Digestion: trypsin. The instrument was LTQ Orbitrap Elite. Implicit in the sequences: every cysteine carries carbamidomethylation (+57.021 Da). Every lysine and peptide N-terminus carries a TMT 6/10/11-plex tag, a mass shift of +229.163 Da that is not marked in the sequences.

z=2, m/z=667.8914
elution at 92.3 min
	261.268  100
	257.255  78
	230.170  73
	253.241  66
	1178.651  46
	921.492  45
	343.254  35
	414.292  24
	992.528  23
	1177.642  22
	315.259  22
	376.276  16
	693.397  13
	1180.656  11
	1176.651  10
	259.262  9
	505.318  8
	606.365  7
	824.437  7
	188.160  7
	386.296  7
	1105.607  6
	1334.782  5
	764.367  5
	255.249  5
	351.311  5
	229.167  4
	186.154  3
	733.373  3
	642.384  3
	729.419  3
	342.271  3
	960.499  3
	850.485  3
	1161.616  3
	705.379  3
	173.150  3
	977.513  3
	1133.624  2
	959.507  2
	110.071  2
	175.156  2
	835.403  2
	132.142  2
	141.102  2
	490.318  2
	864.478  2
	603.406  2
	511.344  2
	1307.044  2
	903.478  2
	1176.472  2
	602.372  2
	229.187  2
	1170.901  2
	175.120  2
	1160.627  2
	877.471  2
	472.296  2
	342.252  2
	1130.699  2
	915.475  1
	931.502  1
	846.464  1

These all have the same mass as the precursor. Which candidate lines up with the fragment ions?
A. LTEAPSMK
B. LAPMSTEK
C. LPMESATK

B fits best.

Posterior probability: 0.99
What each peak is: 230.170 is cleaved tag; 921.492 is y6; 343.254 is b1; 414.292 is b2; 992.528 is y7; 315.259 is a1; 376.276 is y1; 693.397 is y4; 505.318 is y2; 606.365 is y3; 824.437 is y5; 386.296 is a2; 1334.782 is prec; 642.384 is b4; 729.419 is b5; 959.507 is b7; 511.344 is b3; 903.478 is y6-18